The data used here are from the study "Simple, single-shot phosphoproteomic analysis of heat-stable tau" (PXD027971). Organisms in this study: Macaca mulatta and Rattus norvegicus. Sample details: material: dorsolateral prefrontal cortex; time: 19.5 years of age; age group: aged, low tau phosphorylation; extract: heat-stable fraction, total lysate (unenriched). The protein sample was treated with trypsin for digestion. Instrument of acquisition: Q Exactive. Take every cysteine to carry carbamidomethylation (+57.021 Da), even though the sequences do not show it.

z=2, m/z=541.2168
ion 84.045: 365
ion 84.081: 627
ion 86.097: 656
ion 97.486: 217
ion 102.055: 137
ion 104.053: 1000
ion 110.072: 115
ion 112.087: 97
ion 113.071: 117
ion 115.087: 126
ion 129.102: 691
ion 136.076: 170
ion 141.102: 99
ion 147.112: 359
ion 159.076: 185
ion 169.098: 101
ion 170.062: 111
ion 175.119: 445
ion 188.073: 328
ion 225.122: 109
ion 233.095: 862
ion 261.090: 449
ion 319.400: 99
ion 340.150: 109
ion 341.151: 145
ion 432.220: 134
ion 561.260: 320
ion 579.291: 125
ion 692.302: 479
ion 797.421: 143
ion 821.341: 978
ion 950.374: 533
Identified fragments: 84.045 Imm-E-H2O, 102.055 Imm-E, 104.053 Imm-M, 112.087 Imm-R-NH3, 175.119 y1, 233.095 a2, 261.090 b2, 432.220 y3, 561.260 y4, 692.302 y5, 821.341 y6
Interpretation: MEEMEQER
P(correct): 0.99
Modified residues: none | Formula: C41H68N12O18S2 | Theoretical neutral mass: 1080.4216 Da | Error: -2.4 ppm | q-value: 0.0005